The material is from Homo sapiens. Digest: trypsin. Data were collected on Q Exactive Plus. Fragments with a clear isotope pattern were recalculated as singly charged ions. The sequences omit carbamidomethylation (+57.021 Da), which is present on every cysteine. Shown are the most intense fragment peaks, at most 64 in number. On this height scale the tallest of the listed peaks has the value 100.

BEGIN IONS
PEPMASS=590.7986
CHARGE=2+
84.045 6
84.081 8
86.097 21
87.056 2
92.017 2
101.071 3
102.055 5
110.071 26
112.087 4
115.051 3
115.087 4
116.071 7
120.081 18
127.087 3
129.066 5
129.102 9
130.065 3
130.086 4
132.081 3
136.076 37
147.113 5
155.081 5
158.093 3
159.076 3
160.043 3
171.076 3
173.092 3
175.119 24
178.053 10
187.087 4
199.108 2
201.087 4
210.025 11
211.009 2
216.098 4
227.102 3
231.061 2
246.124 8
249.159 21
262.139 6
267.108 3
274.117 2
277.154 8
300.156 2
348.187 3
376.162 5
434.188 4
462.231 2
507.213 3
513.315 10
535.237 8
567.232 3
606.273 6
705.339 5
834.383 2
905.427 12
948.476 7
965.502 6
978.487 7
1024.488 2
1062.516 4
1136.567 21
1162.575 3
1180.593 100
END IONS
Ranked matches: no peptide assigned
Measured neutral mass: 1179.583 Da